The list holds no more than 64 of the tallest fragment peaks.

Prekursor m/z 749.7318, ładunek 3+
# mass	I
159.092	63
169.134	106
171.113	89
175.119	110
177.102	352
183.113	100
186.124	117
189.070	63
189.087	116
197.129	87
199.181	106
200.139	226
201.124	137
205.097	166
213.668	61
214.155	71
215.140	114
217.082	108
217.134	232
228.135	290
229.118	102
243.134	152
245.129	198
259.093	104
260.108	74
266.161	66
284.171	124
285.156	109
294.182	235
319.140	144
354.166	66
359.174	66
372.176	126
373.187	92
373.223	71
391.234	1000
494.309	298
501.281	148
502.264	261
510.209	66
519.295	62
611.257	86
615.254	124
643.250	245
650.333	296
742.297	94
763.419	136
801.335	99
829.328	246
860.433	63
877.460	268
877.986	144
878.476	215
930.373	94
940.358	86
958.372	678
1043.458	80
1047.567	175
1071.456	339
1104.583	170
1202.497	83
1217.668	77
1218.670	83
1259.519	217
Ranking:
1) GFNVQIEELIGDFYKPIHK: strong, 90%
Elemental formula: C106H159N25O29 | Calculated monoisotopic mass: 2246.1736 Da | Mass error: +0.0 ppm | Share of listed intensity explained: 16% | Bond coverage: 7 of 18 | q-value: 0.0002 | Residues the ladder does not order: G1-F2, V4-L9, D12-K15, P16-I17, H18-K19
Peak labels: 177.102 a2, 494.309 y4, 1047.567 y8, 1104.583 y9, 205.097 b2, 319.140 b3, 284.171 y2, 1218.670 y10 M+1, 1217.668 y10, 266.161 y2-H2O
Likely also present: DTMTGHWEIMGLNIMQPFK [z=3] - 217.082 b2, 294.182 y2, 391.234 y3, 519.295 y4, 643.250 b6, 650.333 y5, 763.419 y6, 829.328 b7, 877.460 y7, 958.372 b8, 1071.456 b9, 1202.497 b10, 1259.519 b11

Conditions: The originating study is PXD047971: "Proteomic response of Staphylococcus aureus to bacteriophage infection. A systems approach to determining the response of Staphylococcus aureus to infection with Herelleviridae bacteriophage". The sample was obtained from Staphylococcus aureus. Sample conditions: strain: SA191REV (sequence type 239); material: cells; medium: LB. The protein sample was treated with trypsin for digestion. The experiment used Q Exactive HF as its mass spectrometer.